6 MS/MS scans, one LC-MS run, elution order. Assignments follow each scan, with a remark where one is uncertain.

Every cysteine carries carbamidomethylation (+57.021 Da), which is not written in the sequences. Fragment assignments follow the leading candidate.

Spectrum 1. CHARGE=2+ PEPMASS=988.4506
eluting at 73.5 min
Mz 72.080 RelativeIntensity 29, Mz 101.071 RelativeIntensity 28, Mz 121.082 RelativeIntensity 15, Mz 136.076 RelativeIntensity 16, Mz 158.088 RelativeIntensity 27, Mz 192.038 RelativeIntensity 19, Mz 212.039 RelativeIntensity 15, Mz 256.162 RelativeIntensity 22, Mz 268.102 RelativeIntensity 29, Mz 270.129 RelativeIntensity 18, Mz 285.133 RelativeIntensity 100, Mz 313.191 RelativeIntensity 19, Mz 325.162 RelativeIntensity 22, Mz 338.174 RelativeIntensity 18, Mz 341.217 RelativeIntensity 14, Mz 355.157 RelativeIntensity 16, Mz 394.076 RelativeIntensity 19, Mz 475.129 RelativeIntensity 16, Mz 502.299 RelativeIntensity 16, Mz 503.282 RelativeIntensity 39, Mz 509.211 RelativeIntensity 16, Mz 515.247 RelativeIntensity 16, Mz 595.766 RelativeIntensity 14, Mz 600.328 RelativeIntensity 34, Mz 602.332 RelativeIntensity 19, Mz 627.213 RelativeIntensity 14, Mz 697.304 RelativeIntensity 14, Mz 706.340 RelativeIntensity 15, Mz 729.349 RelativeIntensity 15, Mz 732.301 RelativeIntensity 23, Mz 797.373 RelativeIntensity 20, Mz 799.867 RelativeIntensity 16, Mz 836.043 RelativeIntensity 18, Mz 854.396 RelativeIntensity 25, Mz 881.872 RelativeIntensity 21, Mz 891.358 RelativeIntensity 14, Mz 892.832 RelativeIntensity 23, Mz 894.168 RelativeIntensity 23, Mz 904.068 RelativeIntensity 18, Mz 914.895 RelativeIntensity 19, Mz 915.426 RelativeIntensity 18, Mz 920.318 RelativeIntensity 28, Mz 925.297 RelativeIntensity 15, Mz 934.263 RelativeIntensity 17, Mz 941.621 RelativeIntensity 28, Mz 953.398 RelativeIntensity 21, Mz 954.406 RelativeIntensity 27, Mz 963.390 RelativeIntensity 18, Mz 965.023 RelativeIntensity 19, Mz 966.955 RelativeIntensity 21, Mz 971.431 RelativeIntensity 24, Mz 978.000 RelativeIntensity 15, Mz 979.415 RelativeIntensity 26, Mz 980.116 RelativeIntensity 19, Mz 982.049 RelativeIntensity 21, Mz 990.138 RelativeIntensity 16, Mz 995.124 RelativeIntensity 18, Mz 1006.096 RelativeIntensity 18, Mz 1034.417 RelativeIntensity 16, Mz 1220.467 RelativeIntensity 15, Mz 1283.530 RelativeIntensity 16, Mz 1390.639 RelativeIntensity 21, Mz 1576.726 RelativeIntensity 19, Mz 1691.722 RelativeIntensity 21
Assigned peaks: 338.17: y2 +YR, 1390.64: y12, 1576.73: y14 +GE, 1691.72: y15 +N[Deamidated], 914.90: y16^2 +H, 285.13: b2 +FH, 963.39: b8, 1034.42: b9 +A, 1220.47: b11 +AD, 158.09: y1-NH3, 854.40: y7-NH3, 979.42: p-H2O^2, 72.08: imm. V, 136.08: imm. Y
Top candidate: FHN[Deamidated]GEEFTAADFVATYR
Certainty: fair
Next best: n/a
Measured neutral mass: 1974.887 Da

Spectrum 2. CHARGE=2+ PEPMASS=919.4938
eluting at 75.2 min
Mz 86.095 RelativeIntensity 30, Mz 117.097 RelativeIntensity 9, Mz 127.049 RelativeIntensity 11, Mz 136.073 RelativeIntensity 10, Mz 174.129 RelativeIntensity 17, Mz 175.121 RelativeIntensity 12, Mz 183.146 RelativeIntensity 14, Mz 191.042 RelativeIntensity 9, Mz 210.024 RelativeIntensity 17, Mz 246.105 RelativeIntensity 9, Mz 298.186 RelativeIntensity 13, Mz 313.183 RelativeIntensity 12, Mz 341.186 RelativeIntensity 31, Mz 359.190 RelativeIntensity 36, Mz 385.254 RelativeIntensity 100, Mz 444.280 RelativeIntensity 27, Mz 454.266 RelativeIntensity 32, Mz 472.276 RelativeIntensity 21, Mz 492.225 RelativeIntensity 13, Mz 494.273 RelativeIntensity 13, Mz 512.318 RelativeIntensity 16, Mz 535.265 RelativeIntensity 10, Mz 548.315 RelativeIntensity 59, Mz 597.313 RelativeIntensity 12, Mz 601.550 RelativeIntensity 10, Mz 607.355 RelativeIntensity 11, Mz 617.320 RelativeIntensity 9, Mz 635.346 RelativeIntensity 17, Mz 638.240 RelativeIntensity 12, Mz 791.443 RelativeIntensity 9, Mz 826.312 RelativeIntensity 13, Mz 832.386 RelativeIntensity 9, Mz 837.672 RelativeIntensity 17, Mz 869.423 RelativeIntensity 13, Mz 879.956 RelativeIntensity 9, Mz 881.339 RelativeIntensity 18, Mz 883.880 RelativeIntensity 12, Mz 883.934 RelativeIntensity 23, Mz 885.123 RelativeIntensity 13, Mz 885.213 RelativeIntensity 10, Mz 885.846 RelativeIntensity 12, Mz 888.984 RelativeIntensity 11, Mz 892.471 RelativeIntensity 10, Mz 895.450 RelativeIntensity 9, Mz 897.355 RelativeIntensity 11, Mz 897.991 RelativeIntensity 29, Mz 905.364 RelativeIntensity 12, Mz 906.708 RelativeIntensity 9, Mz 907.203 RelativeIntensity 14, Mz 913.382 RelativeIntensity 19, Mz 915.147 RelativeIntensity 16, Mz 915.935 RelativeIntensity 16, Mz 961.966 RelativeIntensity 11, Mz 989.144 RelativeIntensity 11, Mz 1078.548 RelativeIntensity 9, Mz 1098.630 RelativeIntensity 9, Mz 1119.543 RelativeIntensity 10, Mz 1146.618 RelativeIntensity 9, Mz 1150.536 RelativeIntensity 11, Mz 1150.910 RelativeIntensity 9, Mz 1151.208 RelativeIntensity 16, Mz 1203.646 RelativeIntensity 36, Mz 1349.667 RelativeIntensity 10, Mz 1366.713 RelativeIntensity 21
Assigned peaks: 175.12: y1 +R, 385.25: y3 +PL, 548.32: y4 +Y, 1146.62: y9, 1203.65: y10 +G, 1366.71: y11 +Y, 359.19: b4, 472.28: b5 +I, 635.35: b6 +Y, 1349.67: y11-NH3, 341.19: b4-H2O, 454.27: b5-H2O, 617.32: b6-H2O, 444.28: a5, 86.10: imm. L/I
Top candidate: LSSAIYGDAK[Carbamyl]QIYPLR
Certainty: tentative
Next best: n/a
Measured neutral mass: 1836.973 Da

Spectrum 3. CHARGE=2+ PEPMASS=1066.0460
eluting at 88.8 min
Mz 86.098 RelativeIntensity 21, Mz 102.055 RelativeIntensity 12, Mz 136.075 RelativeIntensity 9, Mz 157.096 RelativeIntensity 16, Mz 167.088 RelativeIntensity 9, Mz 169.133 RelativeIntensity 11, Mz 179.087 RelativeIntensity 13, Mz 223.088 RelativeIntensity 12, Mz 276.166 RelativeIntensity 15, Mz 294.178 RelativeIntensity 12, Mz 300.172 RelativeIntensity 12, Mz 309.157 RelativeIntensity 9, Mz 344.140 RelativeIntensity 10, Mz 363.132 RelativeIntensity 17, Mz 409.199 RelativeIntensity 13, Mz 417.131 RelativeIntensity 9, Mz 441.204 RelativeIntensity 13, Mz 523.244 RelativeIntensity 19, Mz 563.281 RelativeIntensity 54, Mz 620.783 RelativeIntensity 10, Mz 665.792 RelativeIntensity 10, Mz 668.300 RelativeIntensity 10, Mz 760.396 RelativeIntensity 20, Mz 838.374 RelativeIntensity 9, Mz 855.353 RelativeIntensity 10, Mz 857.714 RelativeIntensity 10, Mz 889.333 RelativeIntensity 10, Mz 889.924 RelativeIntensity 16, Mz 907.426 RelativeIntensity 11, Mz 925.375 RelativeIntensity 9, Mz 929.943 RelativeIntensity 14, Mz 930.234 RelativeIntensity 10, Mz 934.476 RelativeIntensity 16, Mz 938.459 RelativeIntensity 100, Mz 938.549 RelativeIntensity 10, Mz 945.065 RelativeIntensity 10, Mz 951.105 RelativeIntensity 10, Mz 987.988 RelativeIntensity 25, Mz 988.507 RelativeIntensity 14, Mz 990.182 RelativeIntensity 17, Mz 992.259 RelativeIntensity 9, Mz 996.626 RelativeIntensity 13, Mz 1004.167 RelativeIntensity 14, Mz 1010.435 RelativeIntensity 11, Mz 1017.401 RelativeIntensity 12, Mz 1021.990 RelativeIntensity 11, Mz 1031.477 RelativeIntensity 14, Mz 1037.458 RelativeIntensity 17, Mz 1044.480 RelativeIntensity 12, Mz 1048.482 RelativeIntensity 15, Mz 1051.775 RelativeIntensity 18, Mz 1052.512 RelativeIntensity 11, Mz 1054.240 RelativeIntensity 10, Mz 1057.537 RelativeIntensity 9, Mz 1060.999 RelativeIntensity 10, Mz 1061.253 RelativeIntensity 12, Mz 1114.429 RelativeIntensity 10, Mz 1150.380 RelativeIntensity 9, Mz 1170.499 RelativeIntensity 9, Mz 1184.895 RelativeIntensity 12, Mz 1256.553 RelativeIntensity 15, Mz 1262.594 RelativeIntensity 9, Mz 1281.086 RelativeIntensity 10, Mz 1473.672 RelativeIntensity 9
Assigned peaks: 294.18: y2 +FK, 409.20: y3 +D, 563.28: y5 +PG, 889.92: y18^2, 938.46: y19^2 +P, 987.99: y20^2 +V, 157.10: b1 +[Carbamyl]-L, 276.17: y2-H2O, 929.94: y19-NH3^2, 1057.54: p-NH3^2, 86.10: imm. L/I
Top candidate: [Carbamyl]-LVPPGSTTVATMSSPVPGDFK
Certainty: tentative
Next best: n/a
Measured neutral mass: 2130.077 Da

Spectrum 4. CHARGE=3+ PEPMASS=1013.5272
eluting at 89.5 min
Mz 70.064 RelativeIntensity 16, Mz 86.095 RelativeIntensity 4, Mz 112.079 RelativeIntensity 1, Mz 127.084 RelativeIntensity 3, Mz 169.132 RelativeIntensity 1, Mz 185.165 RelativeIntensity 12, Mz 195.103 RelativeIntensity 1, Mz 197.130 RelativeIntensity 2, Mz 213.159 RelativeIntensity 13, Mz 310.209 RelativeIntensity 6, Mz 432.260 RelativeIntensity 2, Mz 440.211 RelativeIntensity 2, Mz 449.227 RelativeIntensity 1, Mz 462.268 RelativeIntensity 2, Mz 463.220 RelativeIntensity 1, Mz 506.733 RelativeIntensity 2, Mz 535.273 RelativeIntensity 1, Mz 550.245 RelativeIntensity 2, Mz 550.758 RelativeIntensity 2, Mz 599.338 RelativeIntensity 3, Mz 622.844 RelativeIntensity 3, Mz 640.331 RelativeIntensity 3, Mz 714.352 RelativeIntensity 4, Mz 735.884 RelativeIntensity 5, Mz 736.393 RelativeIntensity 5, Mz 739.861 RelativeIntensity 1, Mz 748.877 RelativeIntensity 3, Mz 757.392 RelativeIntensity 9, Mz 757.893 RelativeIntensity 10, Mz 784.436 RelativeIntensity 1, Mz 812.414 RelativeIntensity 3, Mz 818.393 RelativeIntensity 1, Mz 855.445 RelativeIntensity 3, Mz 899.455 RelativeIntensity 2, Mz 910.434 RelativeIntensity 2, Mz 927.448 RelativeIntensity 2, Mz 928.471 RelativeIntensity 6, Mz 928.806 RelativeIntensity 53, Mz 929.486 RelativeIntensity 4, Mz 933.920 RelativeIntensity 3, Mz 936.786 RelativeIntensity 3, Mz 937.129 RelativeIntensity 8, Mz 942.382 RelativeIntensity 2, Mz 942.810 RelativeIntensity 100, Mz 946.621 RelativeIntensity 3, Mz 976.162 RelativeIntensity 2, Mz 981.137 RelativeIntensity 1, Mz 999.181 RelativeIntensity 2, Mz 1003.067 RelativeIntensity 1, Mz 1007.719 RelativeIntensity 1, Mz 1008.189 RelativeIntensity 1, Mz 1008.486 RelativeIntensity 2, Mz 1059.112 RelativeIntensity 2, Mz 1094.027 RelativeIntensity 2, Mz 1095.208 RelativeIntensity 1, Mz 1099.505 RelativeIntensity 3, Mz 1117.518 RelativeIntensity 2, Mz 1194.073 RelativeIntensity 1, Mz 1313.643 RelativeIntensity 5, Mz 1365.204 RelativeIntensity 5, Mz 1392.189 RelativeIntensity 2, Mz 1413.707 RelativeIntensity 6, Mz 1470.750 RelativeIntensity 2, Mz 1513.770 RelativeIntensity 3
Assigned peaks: 462.27: y4, 714.35: y6 +DH, 622.84: y10^2, 1513.77: y13 +PGD, 757.39: y13^2, 855.45: y15^2 +PV, 1094.03: y20^2, 1365.20: y26^2, 1413.71: y27^2 +P, 942.81: y27^3, 213.16: b2 +LV, 310.21: b3 +P, 748.88: y13-NH3^2, 185.17: a2, 432.26: int(FK[Carbamyl]L), 440.21: int(PPGST), 70.06: imm. P, 86.10: imm. L/I, 757.89: y13^2 M+1
Top candidate: LVPPGSTTVATMSSPVPGDFK[Carbamyl]LVDHSLSR
Certainty: speculative
Next best: n/a
Measured neutral mass: 3037.560 Da

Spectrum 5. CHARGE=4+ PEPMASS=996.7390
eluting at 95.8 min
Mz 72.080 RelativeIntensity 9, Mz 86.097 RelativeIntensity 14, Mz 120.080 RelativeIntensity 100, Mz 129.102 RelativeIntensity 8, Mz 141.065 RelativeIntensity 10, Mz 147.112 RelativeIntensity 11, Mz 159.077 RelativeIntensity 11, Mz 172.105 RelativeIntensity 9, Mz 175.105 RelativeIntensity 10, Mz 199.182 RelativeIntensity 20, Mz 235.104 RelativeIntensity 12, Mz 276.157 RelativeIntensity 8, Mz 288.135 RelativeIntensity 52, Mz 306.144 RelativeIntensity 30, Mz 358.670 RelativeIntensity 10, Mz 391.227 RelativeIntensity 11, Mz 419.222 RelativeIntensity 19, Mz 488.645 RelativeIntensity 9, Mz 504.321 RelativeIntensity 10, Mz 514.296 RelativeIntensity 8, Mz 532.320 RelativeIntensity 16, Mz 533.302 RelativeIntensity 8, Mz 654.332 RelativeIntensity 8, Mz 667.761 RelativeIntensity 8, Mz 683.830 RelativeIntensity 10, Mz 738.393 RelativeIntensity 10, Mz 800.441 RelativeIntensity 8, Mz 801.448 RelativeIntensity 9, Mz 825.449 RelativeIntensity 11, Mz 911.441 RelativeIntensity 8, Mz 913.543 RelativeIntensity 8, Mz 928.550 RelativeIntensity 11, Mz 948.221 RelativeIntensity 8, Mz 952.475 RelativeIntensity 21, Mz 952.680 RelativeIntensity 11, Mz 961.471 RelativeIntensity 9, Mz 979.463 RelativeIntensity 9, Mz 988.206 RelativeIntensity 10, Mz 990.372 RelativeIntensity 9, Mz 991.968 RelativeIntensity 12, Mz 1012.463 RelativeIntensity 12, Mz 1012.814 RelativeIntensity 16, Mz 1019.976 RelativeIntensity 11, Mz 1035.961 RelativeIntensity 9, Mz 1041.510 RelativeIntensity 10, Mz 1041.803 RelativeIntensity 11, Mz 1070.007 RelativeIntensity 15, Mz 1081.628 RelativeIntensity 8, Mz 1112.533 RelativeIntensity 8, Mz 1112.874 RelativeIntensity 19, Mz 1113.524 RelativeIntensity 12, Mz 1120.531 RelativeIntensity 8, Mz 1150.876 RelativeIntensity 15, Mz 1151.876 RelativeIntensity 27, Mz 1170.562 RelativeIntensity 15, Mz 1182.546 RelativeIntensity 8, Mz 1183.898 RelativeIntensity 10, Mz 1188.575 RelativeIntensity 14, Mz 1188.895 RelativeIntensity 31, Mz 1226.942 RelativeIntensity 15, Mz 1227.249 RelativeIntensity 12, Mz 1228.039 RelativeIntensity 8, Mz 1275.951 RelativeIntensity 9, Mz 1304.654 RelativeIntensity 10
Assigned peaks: 147.11: y1 +K, 276.16: y2 +E, 800.44: y8, 928.55: y9 +K, 961.47: y18^2, 1170.56: y22^2, 1112.53: y31^3, 1150.88: y32^3 +D, 1188.58: y33^3 +L, 159.08: b2 +AS, 306.14: b3 +F, 419.22: b4 +L, 532.32: b5 +L, 1112.87: b31^3, 129.10: y1-H2O, 1304.65: y12-NH3, 952.48: y18-H2O^2, 141.07: b2-H2O, 288.14: b3-H2O, 514.30: b5-H2O, 504.32: a5, 991.97: p-NH3^4, 72.08: imm. V, 86.10: imm. L/I, 120.08: imm. F, 801.45: y8 M+1
Top candidate: ASFLLDTLSVVHETETTTN[Deamidated]GEGEEVETYKPGTLGVEK as its M+2 isotope
Certainty: good
Next best: n/a
Mods: deamidation on N19 | Backbone bonds with an ion: 12 of 36 | Measured neutral mass: 3982.927 Da (M+2 peak)

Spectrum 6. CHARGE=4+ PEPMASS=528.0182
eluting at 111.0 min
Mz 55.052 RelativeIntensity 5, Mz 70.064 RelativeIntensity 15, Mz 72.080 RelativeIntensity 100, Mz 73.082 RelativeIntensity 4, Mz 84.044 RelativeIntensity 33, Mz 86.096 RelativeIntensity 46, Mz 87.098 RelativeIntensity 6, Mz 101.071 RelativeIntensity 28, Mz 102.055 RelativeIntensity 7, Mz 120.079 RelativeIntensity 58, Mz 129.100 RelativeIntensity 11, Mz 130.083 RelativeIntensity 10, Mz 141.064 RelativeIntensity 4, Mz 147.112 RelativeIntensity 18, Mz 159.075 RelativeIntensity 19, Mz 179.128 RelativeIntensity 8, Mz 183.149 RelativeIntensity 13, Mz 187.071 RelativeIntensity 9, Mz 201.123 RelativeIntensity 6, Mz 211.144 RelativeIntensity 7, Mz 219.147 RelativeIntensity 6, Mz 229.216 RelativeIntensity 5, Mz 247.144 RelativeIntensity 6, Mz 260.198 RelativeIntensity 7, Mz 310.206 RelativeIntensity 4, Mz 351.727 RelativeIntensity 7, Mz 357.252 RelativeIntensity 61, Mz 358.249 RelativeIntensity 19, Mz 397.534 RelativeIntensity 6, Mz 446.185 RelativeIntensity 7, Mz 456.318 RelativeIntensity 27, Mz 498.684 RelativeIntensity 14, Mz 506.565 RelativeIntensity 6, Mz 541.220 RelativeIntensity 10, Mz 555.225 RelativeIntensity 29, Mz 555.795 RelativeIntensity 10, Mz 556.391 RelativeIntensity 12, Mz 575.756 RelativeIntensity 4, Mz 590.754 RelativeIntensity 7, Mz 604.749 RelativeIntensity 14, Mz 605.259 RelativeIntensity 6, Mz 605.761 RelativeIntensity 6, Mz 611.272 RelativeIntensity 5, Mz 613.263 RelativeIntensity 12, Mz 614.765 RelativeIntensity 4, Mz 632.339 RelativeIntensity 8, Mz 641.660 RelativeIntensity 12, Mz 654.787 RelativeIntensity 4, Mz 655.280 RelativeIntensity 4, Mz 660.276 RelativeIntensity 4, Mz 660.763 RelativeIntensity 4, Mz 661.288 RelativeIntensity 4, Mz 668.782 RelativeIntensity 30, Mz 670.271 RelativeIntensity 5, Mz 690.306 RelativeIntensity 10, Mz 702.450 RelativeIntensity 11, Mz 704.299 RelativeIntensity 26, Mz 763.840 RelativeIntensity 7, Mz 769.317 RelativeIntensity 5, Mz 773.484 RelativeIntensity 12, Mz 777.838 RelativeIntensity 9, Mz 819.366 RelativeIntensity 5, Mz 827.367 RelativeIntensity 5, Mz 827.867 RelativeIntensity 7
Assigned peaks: 147.11: y1 +K, 260.20: y2 +I, 357.25: y3 +P, 179.13: y3^2, 456.32: y4 +V, 702.45: y6 +FV, 351.73: y6^2, 773.48: y7 +A, 187.07: b2 +DA, 159.08: a2, 183.15: int(PI-CO), 211.14: int(PI), 219.15: int(FV-CO), 247.14: int(FV), 70.06: imm. P, 72.08: imm. V, 84.04: imm. E-H2O, 86.10: imm. L/I, 101.07: imm. Q, 102.06: imm. E, 120.08: imm. F, 73.08: imm. V M+1, 87.10: imm. L/I M+1
Top candidate: DALDIEEGDLVQAFVVPIK with a calcium ion in place of two protons (+37.947 Da); the site is not settled
Certainty: tentative
Next best: n/a
Measured neutral mass: 2108.044 Da

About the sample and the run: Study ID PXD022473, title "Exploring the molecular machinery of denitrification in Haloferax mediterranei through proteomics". Origin (species): Haloferax mediterranei ATCC 33500. Sample conditions: strain: R-4 (ATCC 33500); material: membrane fraction (detergent micelles); genotype: wild type; treatment: anaerobic with 50 mM nitrate (denitrifying); time: 6 days anaerobic incubation; medium: 20% salt water with 0.5% yeast extract; extract: Triton X-100 solubilised membrane proteins; method: reversed-phase peptide LC, positive ESI QTOF, Auto MS/MS. Digest: trypsin. Fragmented by CID.